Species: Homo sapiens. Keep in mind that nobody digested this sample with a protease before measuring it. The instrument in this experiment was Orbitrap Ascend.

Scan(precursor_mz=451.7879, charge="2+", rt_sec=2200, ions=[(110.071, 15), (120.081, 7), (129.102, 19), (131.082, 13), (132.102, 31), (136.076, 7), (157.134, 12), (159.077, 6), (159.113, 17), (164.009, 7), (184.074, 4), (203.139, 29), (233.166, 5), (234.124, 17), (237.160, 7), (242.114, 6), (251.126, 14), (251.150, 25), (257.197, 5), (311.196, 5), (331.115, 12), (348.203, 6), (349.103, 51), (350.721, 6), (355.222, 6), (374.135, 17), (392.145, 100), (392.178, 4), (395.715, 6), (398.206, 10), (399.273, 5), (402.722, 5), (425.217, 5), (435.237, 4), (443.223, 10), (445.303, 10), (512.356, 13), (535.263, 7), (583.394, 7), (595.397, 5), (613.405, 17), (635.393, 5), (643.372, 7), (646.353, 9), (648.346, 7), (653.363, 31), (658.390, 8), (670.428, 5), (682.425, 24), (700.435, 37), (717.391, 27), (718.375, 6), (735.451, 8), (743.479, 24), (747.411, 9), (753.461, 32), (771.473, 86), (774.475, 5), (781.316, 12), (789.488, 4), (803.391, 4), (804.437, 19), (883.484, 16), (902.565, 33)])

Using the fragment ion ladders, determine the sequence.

The neutral mass calculated from the precursor m/z 451.7879 and charge 2+ is 901.561 Da.

y-ion ladder, read starting at the C-terminus, from H2O plus a proton (19.018):
y1 132.102: +113.084 = L/I
y2 203.139: +71.037 = A
y ion 774.475: +571.336 = a gap (residues unknown)
From the last y ion to the intact peptide (MH+): 128.09 = K

b series, read from the N-terminus, beginning at a proton (1.007):
b2 257.197: +256.190 = maybe K + K
b4 399.273: +142.076 = maybe A + A
b5 512.356: +113.083 = L/I
b6 613.405: +101.049 = T
b7 700.435: +87.030 = S
b8 771.473: +71.038 = A
Step from the final b ion to the whole peptide (MH+ - H2O): 113.08 = L/I

Across the two ladders, b 257.197 to the complement of y 774.475: 128.10 = K

Reading, N- to C-terminus: KK<142.076>LTSAL (unresolved stretches are given as masses). L = Leu or Ile.

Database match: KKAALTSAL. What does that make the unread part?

142.076: AA, 142.074 by calculation
Total: 901.560 Da calculated, 901.561 Da from the precursor.

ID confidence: very high, 99%
Ions assigned:
m/z 771.47: b8+
m/z 700.44: b7+
m/z 902.57: precursor+
m/z 753.46: b8-H2O+
m/z 132.10: y1+
m/z 203.14: y2+
m/z 682.43: b7-H2O+
m/z 743.48: a8+
m/z 613.41: b6+
m/z 512.36: b5+
m/z 350.72: b7++
m/z 595.40: b6-H2O+
m/z 257.20: b2+
m/z 399.27: b4+
m/z 774.48: y8+